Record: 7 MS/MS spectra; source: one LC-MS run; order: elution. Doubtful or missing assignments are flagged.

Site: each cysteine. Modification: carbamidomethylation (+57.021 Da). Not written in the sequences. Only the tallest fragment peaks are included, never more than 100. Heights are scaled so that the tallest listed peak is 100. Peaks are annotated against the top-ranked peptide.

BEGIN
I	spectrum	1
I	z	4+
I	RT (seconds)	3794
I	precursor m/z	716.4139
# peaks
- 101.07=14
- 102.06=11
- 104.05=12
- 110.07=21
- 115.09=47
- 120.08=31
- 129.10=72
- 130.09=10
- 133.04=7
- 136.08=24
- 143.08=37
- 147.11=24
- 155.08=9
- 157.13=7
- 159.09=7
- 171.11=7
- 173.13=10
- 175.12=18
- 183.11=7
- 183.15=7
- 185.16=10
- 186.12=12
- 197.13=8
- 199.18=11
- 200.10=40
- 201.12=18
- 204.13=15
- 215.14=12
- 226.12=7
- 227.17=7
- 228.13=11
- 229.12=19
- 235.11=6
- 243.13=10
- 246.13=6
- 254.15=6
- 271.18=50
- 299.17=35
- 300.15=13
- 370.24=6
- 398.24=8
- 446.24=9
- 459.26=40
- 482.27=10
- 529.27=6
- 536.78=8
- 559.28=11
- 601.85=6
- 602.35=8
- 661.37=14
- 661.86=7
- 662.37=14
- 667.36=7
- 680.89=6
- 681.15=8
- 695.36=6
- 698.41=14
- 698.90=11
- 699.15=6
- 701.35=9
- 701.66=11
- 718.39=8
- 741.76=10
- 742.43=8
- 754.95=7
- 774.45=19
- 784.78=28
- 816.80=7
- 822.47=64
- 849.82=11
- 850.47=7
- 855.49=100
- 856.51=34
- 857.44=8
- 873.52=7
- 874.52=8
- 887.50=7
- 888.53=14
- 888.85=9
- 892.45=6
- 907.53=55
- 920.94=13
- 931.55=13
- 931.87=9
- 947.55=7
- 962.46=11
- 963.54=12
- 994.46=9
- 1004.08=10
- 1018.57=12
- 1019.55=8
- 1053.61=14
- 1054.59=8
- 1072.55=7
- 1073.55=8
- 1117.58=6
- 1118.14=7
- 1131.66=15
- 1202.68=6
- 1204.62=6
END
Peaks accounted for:
147.11  y1 +K
204.13  y2 +G
459.26  y5 +PGT
698.41  y15++
754.95  y16++ +I
741.76  y22+++
784.78  y23+++ +E
822.47  y24+++ +L
855.49  y25+++ +V
907.53  y27+++ +GV
680.89  y27++++
143.08  b2 +AA
200.10  b3 +G
299.17  b4 +V
398.24  b5 +V
129.10  y1-H2O
130.09  y1-NH3
186.12  y2-H2O
115.09  a2
271.18  a4
370.24  a5
228.13  int AGV
101.07  immonium Q
102.06  immonium E
104.05  immonium M
681.15  y27++++ M+1
Proposed sequence: AAGVVLEMIREGKIAGRAVLIAGQPGTGK
ID confidence: good, 90%
Also possible: n/a
Elemental formula: C125H220N38O36S; Calculated mass: 2861.6273 Da; Protein: RuvB-like 2 (RUVBL2, Q9Y230)

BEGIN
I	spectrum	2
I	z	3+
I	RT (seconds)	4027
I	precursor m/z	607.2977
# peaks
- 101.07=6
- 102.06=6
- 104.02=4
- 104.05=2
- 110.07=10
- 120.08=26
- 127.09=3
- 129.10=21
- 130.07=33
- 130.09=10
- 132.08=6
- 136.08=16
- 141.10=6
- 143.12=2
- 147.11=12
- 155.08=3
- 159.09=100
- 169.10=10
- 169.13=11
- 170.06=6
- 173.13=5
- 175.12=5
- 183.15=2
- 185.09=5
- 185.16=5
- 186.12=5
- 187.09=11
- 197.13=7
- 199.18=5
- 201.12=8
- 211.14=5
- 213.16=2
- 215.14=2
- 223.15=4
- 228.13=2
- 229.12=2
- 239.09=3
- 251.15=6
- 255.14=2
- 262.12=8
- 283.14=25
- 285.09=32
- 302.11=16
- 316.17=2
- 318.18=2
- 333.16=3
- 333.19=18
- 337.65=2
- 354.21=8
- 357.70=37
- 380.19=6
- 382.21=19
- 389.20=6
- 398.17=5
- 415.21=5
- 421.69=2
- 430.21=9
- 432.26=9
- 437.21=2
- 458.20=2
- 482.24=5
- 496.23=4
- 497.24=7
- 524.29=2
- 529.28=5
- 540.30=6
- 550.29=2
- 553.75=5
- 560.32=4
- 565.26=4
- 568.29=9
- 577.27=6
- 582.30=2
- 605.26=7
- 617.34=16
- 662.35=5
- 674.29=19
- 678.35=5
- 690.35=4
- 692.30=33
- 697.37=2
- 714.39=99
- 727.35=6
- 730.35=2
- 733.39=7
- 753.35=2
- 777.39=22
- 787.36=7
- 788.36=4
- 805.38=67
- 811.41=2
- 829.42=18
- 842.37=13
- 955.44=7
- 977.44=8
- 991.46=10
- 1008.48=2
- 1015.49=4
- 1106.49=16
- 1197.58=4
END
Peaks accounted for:
147.11  y1 +K
333.19  y2 +W
432.26  y3 +V
560.32  y4 +Q
617.34  y5 +G
714.39  y6 +P
357.70  y6++
829.42  y7 +D
1015.49  y8 +W
458.20  b4
605.26  b5 +F
692.30  b6 +S
805.38  b7 +L
991.46  b8 +W
496.23  b8++
1106.49  b9 +D
553.75  b9++
129.10  y1-H2O
130.09  y1-NH3
316.17  y2-NH3
697.37  y6-NH3
811.41  y7-H2O
674.29  b6-H2O
337.65  b6-H2O++
787.36  b7-H2O
788.36  b7-NH3
430.21  a4
577.27  a5
777.39  a7
127.09  int PG-CO
155.08  int PG
173.13  int SL-CO
201.12  int SL
228.13  int QV
283.14  int PGQ
302.11  int WD
382.21  int PGQV
398.17  int DPGQ
568.29  int PGQVW
101.07  immonium Q
102.06  immonium E
120.08  immonium F
159.09  immonium W
Proposed sequence: N(deam)GREFSLWDPGQVWK
ID confidence: firm, 99%
Also possible: n/a
Elemental formula: C84H118N22O24; Calculated mass: 1818.8689 Da; Protein: RIB43A-like with coiled-coils protein 1 (RIBC1, Q8N443)

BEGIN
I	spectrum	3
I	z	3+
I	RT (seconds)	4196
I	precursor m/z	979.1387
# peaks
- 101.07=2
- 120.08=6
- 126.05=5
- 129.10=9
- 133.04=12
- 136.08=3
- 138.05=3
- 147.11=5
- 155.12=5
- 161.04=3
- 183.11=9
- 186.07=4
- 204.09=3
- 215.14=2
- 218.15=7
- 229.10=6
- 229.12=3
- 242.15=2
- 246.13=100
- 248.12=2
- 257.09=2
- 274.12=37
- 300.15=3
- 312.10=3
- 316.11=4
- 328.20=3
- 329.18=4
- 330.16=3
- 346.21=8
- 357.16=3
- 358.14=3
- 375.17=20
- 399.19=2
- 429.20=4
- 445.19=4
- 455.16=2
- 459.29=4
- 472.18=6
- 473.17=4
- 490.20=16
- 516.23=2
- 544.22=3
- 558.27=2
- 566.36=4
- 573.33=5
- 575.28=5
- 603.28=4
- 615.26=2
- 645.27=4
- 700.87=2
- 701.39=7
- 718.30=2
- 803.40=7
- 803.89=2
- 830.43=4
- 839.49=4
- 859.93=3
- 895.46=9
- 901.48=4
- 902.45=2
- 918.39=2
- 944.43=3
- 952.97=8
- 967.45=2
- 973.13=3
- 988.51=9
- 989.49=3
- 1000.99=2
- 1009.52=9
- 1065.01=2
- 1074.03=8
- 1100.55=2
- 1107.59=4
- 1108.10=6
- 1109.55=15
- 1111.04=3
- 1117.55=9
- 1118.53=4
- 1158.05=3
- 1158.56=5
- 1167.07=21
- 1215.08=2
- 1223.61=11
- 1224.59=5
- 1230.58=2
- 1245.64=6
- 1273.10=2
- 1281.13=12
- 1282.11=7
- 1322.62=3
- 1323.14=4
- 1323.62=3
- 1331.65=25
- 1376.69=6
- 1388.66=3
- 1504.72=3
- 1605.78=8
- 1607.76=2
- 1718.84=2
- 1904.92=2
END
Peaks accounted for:
147.11  y1 +K
218.15  y2 +A
346.21  y3 +Q
459.29  y4 +L
573.33  y5 +N
701.39  y6 +Q
830.43  y7 +E
901.48  y8 +A
988.51  y9 +S
1117.55  y10 +E
1245.64  y11 +K
1376.69  y12 +M
1504.72  y13 +Q
1605.78  y14 +T
803.40  y14++
859.93  y15++ +L
895.46  y16++ +A
1904.92  y17 +D
952.97  y17++
1009.52  y18++ +I
1074.03  y19++ +E
1109.55  y20++ +A
1167.07  y21++ +D
1223.61  y22++ +L
1281.13  y23++ +D
1331.65  y24++ +T
274.12  b2 +CL
375.17  b3 +T
490.20  b4 +D
603.28  b5 +L
718.30  b6 +D
918.39  b8 +AE
129.10  y1-H2O
328.20  y3-H2O
329.18  y3-NH3
1000.99  y18-NH3++
1065.01  y19-H2O++
1100.55  y20-H2O++
1158.05  y21-H2O++
1158.56  y21-NH3++
1215.08  y22-NH3++
1322.62  y24-H2O++
1323.14  y24-NH3++
357.16  b3-H2O
472.18  b4-H2O
133.04  a1
246.13  a2
973.13  parent-H2O+++
215.14  int LT
229.12  int DL
242.15  int LQ
300.15  int LDA
316.11  int DAE
330.16  int LTD
429.20  int LDAE
445.19  int TDLD
101.07  immonium Q
Proposed sequence: CLTDLDAEIDALTQMKESAEQNLQAK
ID confidence: firm, 99%
Also possible: n/a
Elemental formula: C121H203N33O47S2; Calculated mass: 2934.3951 Da; Protein: Tektin-2 (TEKT2, Q9UIF3)

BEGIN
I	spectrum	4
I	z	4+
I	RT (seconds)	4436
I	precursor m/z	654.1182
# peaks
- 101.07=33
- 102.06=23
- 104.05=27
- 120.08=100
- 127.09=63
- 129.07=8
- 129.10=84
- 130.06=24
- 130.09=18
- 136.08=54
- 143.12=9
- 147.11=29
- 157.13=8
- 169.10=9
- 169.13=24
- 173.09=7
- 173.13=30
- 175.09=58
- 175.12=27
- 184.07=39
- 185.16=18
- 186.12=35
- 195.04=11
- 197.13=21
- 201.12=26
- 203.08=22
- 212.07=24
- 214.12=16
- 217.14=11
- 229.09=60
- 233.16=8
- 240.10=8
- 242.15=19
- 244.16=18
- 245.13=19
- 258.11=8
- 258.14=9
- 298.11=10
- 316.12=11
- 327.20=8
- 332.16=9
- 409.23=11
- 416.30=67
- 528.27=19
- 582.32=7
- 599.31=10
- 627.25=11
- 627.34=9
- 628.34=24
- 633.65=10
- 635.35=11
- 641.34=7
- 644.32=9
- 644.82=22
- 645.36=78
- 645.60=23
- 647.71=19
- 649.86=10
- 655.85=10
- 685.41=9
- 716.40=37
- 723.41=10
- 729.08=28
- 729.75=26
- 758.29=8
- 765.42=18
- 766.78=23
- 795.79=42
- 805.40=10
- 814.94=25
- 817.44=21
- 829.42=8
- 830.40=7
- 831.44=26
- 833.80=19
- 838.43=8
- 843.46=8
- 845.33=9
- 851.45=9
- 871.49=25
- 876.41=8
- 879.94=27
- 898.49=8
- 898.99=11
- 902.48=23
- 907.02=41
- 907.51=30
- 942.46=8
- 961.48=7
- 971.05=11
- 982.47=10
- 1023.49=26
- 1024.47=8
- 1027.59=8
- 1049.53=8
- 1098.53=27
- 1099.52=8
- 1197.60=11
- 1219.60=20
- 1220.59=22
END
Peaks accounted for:
147.11  y1 +K
416.30  y3 +LR
645.36  y5 +ND
716.40  y6 +A
817.44  y7 +T
409.23  y7++
765.42  y13++
814.94  y14++ +V
871.49  y15++ +L
907.02  y16++ +A
971.05  y17++ +K
647.71  y17+++
1027.59  y18++ +L
685.41  y18+++
729.08  y19+++ +M
766.78  y20+++ +L
795.79  y21+++ +S
833.80  y22+++ +N
229.09  b2 +NN
316.12  b3 +S
898.99  b16++
129.10  y1-H2O
130.09  y1-NH3
628.34  y5-NH3
898.49  y16-NH3++
212.07  b2-NH3
298.11  b3-H2O
649.86  parent-NH3++++
332.16  int SLM
101.07  immonium Q
104.05  immonium M
Proposed sequence: NNSLMLKALVDRILSQTANDLRK
ID confidence: firm, 99%
Also possible: n/a
Elemental formula: C111H197N35O35S; Calculated mass: 2612.4432 Da; Protein: Tektin-1 (TEKT1, Q969V4)

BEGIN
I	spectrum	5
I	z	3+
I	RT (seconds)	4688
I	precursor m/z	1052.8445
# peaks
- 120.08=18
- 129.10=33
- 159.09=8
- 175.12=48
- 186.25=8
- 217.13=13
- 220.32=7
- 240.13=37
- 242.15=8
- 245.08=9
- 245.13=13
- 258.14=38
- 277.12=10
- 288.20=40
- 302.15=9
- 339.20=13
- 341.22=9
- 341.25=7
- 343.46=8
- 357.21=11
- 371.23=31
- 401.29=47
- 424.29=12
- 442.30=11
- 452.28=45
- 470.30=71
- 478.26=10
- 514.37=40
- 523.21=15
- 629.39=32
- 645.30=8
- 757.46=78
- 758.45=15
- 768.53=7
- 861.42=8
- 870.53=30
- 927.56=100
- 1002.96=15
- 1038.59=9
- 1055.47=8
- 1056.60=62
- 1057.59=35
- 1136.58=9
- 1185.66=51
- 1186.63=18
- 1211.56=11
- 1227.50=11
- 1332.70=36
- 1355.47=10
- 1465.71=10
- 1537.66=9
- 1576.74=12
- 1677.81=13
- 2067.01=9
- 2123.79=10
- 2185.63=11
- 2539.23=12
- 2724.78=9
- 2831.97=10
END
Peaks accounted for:
175.12  y1 +R
288.20  y2 +L
401.29  y3 +I
514.37  y4 +I
629.39  y5 +D
757.46  y6 +Q
870.53  y7 +I
927.56  y8 +G
1056.60  y9 +E
1332.70  y11 +FE
258.14  b2 +EK
371.23  b3 +I
470.30  b4 +V
1038.59  y9-H2O
240.13  b2-H2O
452.28  b4-H2O
217.13  int PF-CO
242.15  int IQ
245.08  int DE
245.13  int PF
277.12  int EF
341.25  int KIV
523.21  int PFYN(deam)
120.08  immonium F
Proposed sequence: EKIVPFYN(deam)GGNCVTDEFEEGIQDIILR
ID confidence: fair, 80%
Also possible: EKIVPFYNGGN(deam)CVTDEFEEGIQDIILR (speculative, 15%)
The peaks do not settle the modification site.
Protein: BAG family molecular chaperone regulator 5 (BAG5, Q9UL15)

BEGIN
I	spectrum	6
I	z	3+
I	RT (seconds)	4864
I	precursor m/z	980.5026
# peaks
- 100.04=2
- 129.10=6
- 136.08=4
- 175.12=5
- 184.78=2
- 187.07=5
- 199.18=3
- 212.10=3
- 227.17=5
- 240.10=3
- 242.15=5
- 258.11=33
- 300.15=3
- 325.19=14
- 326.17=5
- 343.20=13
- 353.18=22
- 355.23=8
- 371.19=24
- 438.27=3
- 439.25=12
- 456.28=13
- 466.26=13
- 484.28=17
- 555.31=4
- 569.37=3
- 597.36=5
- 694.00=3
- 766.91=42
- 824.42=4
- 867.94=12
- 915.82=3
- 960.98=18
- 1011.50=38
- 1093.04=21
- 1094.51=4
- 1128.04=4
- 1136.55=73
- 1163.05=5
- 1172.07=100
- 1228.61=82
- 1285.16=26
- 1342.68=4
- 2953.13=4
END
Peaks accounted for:
175.12  y1 +R
766.91  y15++
824.42  y16++ +D
867.94  y17++ +S
960.98  y18++ +W
1011.50  y19++ +T
1093.04  y20++ +Y
1136.55  y21++ +S
1172.07  y22++ +A
1228.61  y23++ +L
1285.16  y24++ +L
187.07  b2 +EG
258.11  b3 +A
371.19  b4 +L
484.28  b5 +L
597.36  b6 +L
1128.04  y21-NH3++
1163.05  y22-H2O++
240.10  b3-H2O
353.18  b4-H2O
466.26  b5-H2O
343.20  a4
456.28  a5
569.37  a6
199.18  int LL-CO
227.17  int LL
242.15  int GAL
355.23  int GALL
136.08  immonium Y
Proposed sequence: EGALLLASYTWSDAAAAFAGLSREEALR
ID confidence: good, 90%
Also possible: n/a
Elemental formula: C131H203N35O42; Calculated mass: 2938.4825 Da; Protein: L-amino-acid oxidase (IL4I1, Q96RQ9)

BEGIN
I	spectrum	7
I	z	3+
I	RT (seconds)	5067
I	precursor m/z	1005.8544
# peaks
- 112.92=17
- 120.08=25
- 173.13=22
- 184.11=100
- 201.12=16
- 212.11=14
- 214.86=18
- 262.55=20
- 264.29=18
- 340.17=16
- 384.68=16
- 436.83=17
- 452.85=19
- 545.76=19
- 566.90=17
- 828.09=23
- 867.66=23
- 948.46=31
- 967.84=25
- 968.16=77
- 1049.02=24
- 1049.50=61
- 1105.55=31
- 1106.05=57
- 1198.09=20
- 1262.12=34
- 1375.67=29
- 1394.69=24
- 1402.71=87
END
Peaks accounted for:
948.46  y7
1375.67  y11
1049.02  y18++
1105.55  y19++ +L
1262.12  y22++ +EAL
1402.71  y25++ +PLA
212.11  b2 +NP
184.11  a2
173.13  int LS-CO
201.12  int LS
120.08  immonium F
1106.05  y19++ M+1
Proposed sequence: NPPLAEALLSGSLETFSQVLMEQQREK
ID confidence: tentative, 60%
Also possible: n/a

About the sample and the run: The analysed material came from Homo sapiens. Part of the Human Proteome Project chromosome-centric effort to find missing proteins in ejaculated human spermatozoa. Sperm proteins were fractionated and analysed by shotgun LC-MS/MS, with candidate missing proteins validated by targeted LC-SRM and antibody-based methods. Enzyme: trypsin. Precursor fragmentation: HCD.